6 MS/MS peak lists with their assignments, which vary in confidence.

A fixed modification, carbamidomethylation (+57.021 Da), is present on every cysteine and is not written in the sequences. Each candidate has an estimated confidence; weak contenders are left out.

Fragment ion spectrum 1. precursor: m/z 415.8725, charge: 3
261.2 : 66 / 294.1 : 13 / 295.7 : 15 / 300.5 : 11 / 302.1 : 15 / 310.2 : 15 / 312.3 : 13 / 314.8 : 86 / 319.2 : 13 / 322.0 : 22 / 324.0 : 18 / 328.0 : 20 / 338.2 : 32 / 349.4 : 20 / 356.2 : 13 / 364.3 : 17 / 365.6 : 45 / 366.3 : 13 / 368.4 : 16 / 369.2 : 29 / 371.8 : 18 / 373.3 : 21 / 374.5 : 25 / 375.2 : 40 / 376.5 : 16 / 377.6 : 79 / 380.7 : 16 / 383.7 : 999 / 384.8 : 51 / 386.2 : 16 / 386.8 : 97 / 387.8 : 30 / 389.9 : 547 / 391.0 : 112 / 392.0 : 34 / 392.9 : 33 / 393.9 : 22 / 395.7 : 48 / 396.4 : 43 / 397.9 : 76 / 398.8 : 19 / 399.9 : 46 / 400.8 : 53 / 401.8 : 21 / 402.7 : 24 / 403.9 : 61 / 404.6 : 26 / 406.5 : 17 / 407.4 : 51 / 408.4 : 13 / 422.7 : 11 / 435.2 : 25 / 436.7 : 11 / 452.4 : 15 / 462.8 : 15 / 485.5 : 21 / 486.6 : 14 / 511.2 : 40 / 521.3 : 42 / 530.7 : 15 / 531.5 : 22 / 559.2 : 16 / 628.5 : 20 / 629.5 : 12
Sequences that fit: not identified

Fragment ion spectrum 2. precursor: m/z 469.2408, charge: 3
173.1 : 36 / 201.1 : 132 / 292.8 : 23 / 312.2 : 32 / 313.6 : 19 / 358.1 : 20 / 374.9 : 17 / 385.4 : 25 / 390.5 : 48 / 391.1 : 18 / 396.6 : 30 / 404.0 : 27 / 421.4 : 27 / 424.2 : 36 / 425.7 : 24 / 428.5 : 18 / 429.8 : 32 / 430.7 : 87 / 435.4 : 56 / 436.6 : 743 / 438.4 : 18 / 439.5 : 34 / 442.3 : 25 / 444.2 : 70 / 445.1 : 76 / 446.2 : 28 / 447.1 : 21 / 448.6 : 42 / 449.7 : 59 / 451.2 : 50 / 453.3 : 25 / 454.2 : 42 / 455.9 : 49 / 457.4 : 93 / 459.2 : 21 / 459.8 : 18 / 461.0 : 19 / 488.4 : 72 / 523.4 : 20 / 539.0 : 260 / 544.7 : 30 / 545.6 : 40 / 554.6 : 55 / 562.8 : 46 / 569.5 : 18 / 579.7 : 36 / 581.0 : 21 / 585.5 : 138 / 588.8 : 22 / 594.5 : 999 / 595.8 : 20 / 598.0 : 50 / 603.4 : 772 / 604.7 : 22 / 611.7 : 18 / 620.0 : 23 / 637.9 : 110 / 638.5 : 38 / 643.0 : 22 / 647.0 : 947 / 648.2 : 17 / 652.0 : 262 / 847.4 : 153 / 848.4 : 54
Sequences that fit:
1. ISETKPPTS[+79.9663]PLR | 85%
Peak annotations: 847.4 (y7), 424.2 (y7++), 488.4 (y8++), 539.0 (y9++), 603.4 (y10++), 647.0 (y11++), 201.1 (b2), 454.2 (y4-H3PO4), 594.5 (y10-H2O++), 637.9 (y11-H2O++), 312.2 (b3-H2O), 173.1 (a2), 436.6 (parent-H3PO4+++), 848.4 (y7 isotope)

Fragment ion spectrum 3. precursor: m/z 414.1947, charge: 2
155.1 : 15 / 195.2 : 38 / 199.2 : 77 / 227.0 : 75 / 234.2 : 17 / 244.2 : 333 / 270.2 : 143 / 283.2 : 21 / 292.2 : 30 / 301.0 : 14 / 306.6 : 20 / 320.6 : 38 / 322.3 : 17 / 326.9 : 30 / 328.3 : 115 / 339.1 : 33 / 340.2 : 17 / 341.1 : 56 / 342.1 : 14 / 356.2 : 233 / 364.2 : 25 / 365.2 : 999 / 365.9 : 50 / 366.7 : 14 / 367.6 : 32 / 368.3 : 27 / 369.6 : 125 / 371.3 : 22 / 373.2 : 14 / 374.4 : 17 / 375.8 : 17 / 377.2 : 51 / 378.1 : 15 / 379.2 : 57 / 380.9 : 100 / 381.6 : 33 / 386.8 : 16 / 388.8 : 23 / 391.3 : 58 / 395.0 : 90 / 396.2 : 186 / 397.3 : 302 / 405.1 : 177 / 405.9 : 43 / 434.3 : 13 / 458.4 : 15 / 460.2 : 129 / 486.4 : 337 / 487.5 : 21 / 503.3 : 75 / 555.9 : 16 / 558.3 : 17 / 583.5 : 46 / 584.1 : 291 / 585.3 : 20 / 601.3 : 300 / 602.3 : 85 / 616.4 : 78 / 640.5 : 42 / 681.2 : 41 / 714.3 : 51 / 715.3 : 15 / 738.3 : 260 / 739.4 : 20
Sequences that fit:
1. RLS[+79.9663]FPGA | 70%
Peak annotations: 244.2 (y3), 391.3 (y4), 270.2 (b2), 738.3 (b6), 369.6 (b6++), 460.2 (y5-H3PO4), 339.1 (b3-H3PO4), 486.4 (b4-H3PO4), 583.5 (b5-H3PO4), 292.2 (b5-H3PO4++), 640.5 (b6-H3PO4), 365.2 (parent-H3PO4++), 405.1 (parent-H2O++), 487.5 (b4-H3PO4 isotope), 739.4 (b6 isotope)

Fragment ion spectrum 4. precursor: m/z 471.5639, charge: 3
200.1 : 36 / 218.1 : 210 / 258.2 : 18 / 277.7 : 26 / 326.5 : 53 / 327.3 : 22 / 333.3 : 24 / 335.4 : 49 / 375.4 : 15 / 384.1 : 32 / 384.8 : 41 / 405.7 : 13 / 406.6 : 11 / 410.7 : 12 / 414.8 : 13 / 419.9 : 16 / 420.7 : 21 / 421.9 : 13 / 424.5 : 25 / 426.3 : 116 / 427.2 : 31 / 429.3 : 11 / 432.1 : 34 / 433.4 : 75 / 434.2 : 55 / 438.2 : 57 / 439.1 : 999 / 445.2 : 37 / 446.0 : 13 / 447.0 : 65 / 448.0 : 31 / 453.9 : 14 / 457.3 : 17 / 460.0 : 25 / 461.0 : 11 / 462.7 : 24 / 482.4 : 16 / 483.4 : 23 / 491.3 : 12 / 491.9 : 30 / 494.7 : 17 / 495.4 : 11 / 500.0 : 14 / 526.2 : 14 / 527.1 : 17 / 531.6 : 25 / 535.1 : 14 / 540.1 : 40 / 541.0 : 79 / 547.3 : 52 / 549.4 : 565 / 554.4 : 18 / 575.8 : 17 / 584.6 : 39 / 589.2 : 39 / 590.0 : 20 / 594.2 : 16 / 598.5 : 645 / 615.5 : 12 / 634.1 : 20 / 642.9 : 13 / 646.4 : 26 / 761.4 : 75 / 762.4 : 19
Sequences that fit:
1. TRS[+79.9663]VKDVVDDAK | 90%
2. T[+79.9663]RSVKDVVDDAK | 10%
Peak annotations under the best match: 218.1 (y2), 333.3 (y3), 547.3 (y5), 646.4 (y6), 761.4 (y7), 483.4 (b8++), 598.5 (b10++), 200.1 (y2-H2O), 426.3 (b4-H3PO4), 277.7 (b5-H3PO4++), 335.4 (b6-H3PO4++), 491.9 (b9-H3PO4++), 549.4 (b10-H3PO4++), 439.1 (parent-H3PO4+++), 427.2 (b4-H3PO4 isotope), 762.4 (y7 isotope)

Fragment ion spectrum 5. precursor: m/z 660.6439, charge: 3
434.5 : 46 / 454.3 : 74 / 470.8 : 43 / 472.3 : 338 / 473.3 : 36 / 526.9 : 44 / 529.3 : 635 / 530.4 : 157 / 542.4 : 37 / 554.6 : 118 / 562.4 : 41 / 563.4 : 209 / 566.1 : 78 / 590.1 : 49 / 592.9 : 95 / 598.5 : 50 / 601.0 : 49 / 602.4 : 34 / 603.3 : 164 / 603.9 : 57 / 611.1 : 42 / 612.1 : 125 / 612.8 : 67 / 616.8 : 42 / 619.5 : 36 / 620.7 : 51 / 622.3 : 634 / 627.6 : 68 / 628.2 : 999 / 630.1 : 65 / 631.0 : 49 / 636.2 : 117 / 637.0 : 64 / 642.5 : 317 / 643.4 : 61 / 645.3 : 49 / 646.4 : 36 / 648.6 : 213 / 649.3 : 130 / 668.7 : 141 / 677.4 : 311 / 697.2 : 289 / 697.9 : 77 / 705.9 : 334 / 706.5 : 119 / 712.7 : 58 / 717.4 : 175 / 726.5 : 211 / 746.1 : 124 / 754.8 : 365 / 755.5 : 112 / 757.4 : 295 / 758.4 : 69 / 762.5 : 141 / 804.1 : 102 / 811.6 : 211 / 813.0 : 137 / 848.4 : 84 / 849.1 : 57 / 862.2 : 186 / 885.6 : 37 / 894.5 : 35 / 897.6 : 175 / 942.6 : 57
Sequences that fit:
1. GEATLDRS[+79.9663]QGQDLGPVTR | 99%
Peak annotations: 529.3 (y5), 642.5 (y6), 757.4 (y7), 885.6 (y8), 942.6 (y9), 619.5 (y11++), 697.2 (y12++), 811.6 (y14++), 862.2 (y15++), 897.6 (y16++), 648.6 (y12-H3PO4++), 762.5 (y14-H3PO4++), 813.0 (y15-H3PO4++), 470.8 (b9-H3PO4++), 563.4 (b11-H3PO4++), 603.3 (b11-H2O++), 677.4 (b13-H3PO4++), 717.4 (b13-H2O++), 472.3 (y4 or b5), 705.9 (b14-H3PO4++ or y13-H3PO4++), 726.5 (b13++ or b7-NH3), 746.1 (b14-H2O++ or y13-H2O++), 754.8 (y13++ or b14++), 628.2 (parent-H3PO4+++), 530.4 (y5 isotope), 643.4 (y6 isotope), 758.4 (y7 isotope)

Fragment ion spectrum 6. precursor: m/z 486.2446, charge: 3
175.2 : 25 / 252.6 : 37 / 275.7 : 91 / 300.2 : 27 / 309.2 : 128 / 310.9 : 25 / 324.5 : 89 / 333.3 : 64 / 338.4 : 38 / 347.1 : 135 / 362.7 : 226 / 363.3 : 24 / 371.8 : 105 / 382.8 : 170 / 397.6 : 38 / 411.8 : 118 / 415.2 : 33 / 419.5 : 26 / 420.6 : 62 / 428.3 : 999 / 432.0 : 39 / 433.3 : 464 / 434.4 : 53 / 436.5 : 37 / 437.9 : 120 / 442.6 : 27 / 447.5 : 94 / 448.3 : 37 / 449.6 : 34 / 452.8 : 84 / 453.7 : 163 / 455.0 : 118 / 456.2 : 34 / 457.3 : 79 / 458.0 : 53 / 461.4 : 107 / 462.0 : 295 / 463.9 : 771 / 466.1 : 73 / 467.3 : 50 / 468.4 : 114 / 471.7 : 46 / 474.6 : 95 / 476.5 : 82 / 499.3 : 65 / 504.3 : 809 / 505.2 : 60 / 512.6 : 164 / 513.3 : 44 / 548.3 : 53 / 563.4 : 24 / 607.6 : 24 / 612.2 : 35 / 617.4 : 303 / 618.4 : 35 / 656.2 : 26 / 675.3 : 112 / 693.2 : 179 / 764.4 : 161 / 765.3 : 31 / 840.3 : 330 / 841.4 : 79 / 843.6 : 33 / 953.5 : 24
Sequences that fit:
1. KVS[+79.9663]NPSFIAAQSK | 98%
Peak annotations: 433.3 (y4), 504.3 (y5), 617.4 (y6), 309.2 (y6++), 764.4 (y7), 382.8 (y7++), 474.6 (y9++), 693.2 (b6), 347.1 (b6++), 840.3 (b7), 953.5 (b8), 512.6 (b9++), 548.3 (b10++), 415.2 (y4-H2O), 675.3 (b6-H2O), 371.8 (b7-H3PO4++), 411.8 (b7-H2O++), 428.3 (b8-H3PO4++), 468.4 (b8-H2O++), 463.9 (b9-H3PO4++), 499.3 (b10-H3PO4++), 563.4 (b11-H3PO4++), 453.7 (parent-H3PO4+++), 434.4 (y4 isotope), 505.2 (y5 isotope), 618.4 (y6 isotope), 765.3 (y7 isotope), 841.4 (b7 isotope)

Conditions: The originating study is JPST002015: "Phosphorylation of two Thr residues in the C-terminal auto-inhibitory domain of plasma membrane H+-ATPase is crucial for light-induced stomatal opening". The sample under study is from Arabidopsis thaliana. The study asks how blue light activates the plasma membrane H+-ATPase in Arabidopsis guard cells. Guard cell protoplasts pre-illuminated with red light were given a blue light pulse and sampled before and at timepoints after the pulse for phosphoproteome analysis. Site-directed mutants of AHA1 phosphosites were used to test function. Guard cell protoplasts stopped with TCA; urea lysis, reduction/alkylation, Lys-C/trypsin digestion, phosphopeptide enrichment by HAMMOC (lactic acid-modified titania); nanoLC-MS/MS on C18, LTQ-Orbitrap, DDA top-10. For digestion, trypsin was used. For these measurements the instrument was LTQ Orbitrap. Fragment tolerance: 0.5 m/z.